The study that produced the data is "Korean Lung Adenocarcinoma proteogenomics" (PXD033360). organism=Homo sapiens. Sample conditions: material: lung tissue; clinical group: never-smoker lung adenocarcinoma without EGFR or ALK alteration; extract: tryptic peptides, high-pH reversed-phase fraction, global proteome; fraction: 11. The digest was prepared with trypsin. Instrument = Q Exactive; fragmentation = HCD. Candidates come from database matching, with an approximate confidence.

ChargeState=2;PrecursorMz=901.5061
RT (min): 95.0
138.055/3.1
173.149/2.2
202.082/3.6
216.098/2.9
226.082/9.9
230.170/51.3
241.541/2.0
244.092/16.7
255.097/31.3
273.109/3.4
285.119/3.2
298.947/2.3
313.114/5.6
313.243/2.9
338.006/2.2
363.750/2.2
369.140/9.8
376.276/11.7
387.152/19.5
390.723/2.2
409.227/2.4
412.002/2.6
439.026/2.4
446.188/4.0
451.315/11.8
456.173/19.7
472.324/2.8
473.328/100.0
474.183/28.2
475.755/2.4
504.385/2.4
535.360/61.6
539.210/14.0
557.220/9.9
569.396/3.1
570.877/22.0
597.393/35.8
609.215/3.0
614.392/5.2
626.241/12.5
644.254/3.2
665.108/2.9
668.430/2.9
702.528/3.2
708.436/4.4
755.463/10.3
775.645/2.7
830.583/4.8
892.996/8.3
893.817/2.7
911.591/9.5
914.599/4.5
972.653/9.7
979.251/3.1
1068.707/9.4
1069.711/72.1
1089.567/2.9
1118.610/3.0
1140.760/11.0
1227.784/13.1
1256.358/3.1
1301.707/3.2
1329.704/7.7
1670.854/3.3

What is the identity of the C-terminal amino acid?
It is lysine (K).

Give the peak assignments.
y2+ 473.328
y6+ 1069.711
y6++ 535.360
whole tag 230.170
int. PAAK[TMT6plex] 597.393
b2-H2O+ 255.097
b4+ 474.183
y7++ 570.877
b4-H2O+ 456.173
b3+ 387.152
int. EN 244.092
y8+ 1227.784
y1+ 376.276
y7+ 1140.760
int. EN-H2O 226.082
b5-H2O+ 557.220
b3-H2O+ 369.140
y5+ 972.653
parent-NH3++ 892.996
y8++ 614.392
y3+ 830.583
y10++ 708.436
a4+ 446.188
int. NS 202.082
b2+ 273.109
b6-H2O+ 644.254
int. EN-CO 216.098

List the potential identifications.
[Acetyl]-TENSTSAPAAK[TMT6plex]PK[TMT6plex]
How sure: firm, 99%

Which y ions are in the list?
y1, y2, y3, y5, y6, y7, y8 and y10.

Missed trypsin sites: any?
Missed cleavages: none.